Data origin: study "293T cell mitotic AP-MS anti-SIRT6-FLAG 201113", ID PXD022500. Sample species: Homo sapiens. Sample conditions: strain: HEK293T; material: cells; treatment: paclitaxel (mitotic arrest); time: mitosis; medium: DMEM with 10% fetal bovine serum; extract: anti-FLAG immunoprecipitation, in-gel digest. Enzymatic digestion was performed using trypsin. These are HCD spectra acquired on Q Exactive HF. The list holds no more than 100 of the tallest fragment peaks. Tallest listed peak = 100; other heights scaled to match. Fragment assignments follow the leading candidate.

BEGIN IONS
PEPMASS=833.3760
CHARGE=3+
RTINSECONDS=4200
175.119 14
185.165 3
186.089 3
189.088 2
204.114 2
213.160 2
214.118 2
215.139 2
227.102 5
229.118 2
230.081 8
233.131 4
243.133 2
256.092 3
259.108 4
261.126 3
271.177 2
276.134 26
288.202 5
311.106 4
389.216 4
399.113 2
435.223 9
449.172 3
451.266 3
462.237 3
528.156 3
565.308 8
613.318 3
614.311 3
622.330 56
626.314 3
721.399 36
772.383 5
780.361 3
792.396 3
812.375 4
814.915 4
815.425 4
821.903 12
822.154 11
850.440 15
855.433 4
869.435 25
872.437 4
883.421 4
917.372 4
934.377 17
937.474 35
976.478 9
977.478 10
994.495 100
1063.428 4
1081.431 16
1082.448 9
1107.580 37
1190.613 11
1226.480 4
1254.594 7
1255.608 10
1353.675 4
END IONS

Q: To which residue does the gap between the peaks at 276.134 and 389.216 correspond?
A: The gap amounts to 113.082; the matching residue is leucine or isoleucine (L/I) at residue mass 113.084.

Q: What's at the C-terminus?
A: R, arginine.

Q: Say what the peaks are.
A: y1 +R 175.119 | y2 +L 288.202 | y3 +Y 451.266 | y4 +N 565.308 | y5 +G 622.330 | y6 +V 721.399 | y7 +E 850.440 | y8 +S 937.474 | y9 +G 994.495 | y10 +I 1107.580 | b2 +FQ 276.134 | b3 +L 389.216 | b8 934.377 | y2-NH3 271.177 | y9-H2O 976.478 | y9-NH3 977.478 | y11-CH4SO 1190.613 | y12-CH4SO 1353.675 | b2-NH3 259.108 | b9-H2O 1063.428 | int LE-CO 215.139 | int EV 229.118 | int M[Oxidation]I-CO 233.131 | int LE 243.133 | int M[Oxidation]I 261.126 | int YM[Oxidation] 311.106

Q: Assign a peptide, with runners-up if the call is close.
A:
1) FQLEDDGEFYM[Oxidation]IGSEVGNYLR - 99%

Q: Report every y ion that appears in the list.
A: y1, y2, y3, y4, y5, y6, y7, y8, y9 and y10.

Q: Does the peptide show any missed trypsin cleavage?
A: No missed sites.

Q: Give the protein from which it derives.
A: SWI/SNF-related matrix-associated actin-dependent regulator of chromatin subfamily B member 1 (SMARCB1, Q12824), residues 17 to 37.

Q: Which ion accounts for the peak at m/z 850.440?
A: The peak at m/z 850.440 is the ion y7, which here means the last 7 residues (EVGNYLR), charge 1+.